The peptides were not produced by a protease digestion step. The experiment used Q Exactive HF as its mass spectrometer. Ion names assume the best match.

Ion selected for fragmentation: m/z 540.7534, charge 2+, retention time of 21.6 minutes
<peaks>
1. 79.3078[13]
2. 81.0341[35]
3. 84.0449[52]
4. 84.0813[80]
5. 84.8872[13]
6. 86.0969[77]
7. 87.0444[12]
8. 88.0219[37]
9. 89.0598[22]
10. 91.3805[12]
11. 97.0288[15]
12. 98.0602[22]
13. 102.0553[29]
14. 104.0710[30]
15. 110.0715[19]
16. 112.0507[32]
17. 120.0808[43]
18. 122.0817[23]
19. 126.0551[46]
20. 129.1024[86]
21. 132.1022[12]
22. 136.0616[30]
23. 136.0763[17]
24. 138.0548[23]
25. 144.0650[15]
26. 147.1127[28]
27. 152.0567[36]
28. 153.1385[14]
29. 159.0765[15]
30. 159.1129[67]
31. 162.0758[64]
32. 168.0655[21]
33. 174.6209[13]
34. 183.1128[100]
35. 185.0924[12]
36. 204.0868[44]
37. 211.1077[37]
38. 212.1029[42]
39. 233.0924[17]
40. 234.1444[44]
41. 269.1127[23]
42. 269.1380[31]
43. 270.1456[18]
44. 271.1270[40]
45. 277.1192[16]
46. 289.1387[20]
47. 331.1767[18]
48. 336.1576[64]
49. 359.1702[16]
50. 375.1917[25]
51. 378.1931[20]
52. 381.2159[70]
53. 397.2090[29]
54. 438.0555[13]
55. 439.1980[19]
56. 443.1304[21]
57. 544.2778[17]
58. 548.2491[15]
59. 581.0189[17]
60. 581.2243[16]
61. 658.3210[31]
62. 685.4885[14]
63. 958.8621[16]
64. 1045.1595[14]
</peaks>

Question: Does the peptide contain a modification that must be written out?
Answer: The answer is yes: cyclisation to pyroglutamate on the N-terminus.

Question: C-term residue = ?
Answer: Lysine, symbol K.

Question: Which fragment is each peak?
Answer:
y1: 147.1127
y2: 234.1444
y3: 397.2090
y4: 544.2778
y5: 658.3210
y6^2: 378.1931
b2: 211.1077
y1-H2O: 129.1024
a1: 84.0449
a2: 183.1128
internal-PNF: 359.1702
K-NH3 immonium: 84.0813
F immonium: 120.0808
Y immonium: 136.0763

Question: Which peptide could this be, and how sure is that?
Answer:
  [Gln->pyro-Glu]-QVDPNFYSK [high]

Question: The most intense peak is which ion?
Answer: The identity of the m/z 183.1128 peak is a2: the first 2 residues (QV), charge 1+, minus CO.